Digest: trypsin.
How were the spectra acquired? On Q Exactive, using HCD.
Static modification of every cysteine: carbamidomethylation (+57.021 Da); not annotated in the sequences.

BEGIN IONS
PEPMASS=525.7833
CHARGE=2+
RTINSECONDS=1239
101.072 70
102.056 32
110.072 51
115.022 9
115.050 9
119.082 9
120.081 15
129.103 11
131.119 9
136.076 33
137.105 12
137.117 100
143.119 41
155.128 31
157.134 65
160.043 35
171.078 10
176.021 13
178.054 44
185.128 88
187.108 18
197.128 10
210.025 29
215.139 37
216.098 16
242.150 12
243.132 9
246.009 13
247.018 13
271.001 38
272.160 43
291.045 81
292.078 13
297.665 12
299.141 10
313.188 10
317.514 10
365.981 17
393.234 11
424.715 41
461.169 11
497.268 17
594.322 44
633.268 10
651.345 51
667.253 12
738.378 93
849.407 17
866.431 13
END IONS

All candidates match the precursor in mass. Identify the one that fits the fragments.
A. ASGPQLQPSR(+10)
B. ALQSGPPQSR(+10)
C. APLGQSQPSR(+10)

ALQSGPPQSR(+10), listed as B. Counting the matched b and y ions gives 5 for A, 9 for B and 4 for C.

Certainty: 0.99
Fragment matches:
y2: 272.16
y4: 497.27
y5: 594.32
y5^2+: 297.67
y7: 738.38
b2: 185.13
b3: 313.19
b7: 651.35
b9: 866.43
y8-H2O^2+: 424.72
b9-NH3: 849.41
a2: 157.13
Imm-Q: 101.07